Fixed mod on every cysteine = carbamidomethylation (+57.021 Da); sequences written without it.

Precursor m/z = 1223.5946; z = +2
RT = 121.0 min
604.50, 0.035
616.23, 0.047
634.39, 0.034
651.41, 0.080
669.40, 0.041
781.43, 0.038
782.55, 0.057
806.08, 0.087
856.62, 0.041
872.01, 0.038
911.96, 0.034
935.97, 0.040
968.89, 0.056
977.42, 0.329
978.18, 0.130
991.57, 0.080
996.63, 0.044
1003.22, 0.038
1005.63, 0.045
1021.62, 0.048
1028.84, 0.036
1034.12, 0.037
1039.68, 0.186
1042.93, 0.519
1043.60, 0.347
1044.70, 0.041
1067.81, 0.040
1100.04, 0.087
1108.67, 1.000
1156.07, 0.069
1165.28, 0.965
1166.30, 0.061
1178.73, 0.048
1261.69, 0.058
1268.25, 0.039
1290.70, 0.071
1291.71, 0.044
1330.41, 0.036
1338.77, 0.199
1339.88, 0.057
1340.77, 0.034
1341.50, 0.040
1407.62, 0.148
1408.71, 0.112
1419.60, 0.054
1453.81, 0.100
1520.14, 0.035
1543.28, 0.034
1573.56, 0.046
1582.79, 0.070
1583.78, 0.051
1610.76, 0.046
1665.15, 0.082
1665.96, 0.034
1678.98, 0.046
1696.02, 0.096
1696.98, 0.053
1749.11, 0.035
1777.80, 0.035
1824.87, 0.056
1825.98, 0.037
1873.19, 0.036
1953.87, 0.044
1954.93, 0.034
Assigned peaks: 1108.67 (y9), 1407.62 (y11 +WL), 1665.15 (y13 +QE), 1777.80 (y14 +L), 669.40 (b6), 782.55 (b7 +L), 1039.68 (b9 +QE), 1338.77 (b11 +WL), 1453.81 (b12 +D), 1582.79 (b13 +E), 1696.02 (b14 +L), 1824.87 (b15 +E), 1953.87 (b16 +E), 604.50 (y5-H2O), 651.41 (b6-H2O), 1021.62 (b9-H2O), 1678.98 (b14-NH3), 1339.88 (b11 iso1), 1408.71 (y11 iso1), 1583.78 (b13 iso1), 1665.96 (y13 iso1), 1696.98 (b14 iso1), 1825.98 (b15 iso1), 1954.93 (b16 iso1)
Plausible peptides:
1. ELTPEVLQEWLDELEEMMLV, probability 90%
Molecular formula: C109H172N22O37S2
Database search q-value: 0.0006
Protein match: Antithrombin-III (SERPINC1, P01008)
Taxon: Homo sapiens
Neutral mass: 2445.175 Da
Cleavage: one end was not made by the enzyme
Stretches of unproven order: E1-V6, Q8-E9, W10-L11, M17-V20

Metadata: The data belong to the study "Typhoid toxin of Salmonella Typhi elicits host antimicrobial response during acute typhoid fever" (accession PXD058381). Taxonomy: Homo sapiens. Sample conditions: material: blood plasma, immunodepleted of 14 abundant proteins. Peptides were produced with trypsin as the protease. MS/MS on LTQ Orbitrap Elite, fragmentation by CID. Low-resolution MS/MS; allow 0.5 m/z on fragment masses.